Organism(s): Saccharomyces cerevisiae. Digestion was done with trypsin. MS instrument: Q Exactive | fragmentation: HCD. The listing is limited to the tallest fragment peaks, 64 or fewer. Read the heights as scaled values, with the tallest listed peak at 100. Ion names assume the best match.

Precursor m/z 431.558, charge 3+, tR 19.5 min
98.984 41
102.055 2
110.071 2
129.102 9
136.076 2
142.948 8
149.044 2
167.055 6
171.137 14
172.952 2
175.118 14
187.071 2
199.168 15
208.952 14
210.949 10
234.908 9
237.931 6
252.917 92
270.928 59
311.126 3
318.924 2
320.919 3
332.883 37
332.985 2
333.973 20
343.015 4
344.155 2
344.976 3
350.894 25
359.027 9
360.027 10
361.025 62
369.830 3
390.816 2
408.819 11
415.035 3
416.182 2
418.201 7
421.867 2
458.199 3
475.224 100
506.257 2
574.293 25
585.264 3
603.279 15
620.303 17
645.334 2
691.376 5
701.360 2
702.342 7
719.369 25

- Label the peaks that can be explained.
  - 102.055: Imm-E
- 175.118: y1
- 344.155: y3-17
- 418.201: y4
- 458.199: y5-17
- 475.224: y5
- 506.257: b4
- 574.293: y6
- 603.279: b5-17
- 620.303: b5
- 691.376: a6
- 701.360: b6-18
- 702.342: b6-17
- 719.369: b6

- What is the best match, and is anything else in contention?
  KFTENVVGGGER
Confidence: 99%
Alternatives: none found